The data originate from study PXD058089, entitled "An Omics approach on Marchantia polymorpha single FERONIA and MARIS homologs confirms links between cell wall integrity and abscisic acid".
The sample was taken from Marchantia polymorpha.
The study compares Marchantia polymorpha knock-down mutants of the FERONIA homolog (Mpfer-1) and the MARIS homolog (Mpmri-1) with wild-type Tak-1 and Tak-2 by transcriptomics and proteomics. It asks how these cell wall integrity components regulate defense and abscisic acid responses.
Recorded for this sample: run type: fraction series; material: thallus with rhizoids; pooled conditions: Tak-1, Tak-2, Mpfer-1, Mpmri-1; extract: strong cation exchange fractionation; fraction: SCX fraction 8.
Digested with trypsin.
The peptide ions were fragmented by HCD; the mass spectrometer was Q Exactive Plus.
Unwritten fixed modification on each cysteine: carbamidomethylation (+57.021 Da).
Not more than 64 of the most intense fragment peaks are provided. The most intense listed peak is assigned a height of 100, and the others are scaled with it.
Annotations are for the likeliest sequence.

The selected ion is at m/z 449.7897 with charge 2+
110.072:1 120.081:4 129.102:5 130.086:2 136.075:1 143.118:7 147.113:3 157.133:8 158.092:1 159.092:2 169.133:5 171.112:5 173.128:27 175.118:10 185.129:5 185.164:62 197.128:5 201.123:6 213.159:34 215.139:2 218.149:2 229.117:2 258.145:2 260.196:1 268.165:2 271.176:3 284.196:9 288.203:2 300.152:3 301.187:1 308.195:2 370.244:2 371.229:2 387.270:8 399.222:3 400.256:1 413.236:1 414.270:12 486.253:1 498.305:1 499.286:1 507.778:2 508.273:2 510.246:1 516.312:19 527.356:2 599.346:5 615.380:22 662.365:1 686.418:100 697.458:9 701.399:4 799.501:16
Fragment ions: {"y1 +R": 175.118, "y2 +L": 288.203, "y3 +V": 387.270, "y4 +E": 516.312, "y5 +V": 615.380, "y5^2+": 308.195, "y6 +A": 686.418, "y7 +L": 799.501, "y7^2+": 400.256, "b2 +VL": 213.159, "b3 +A": 284.196, "y1-NH3": 158.092, "y2-NH3": 271.176, "y3-NH3": 370.244, "y4-H2O": 498.305, "y4-NH3": 499.286, "a2": 185.164, "internal AV-CO": 143.118, "internal LA-CO": 157.133, "internal AV": 171.112, "internal LA": 185.129, "internal VE-CO": 201.123, "internal VE": 229.117, "internal AVEV": 399.222, "internal LAVE": 413.236}
Suggested sequence: VLAVEVLR, high, 99%
Chemical formula: C41H75N11O11
Monoisotopic mass: 897.5648 Da
Intensity explained: 75%
Bond coverage: 7 of 7
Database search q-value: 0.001
Precursor neutral mass: 897.565 Da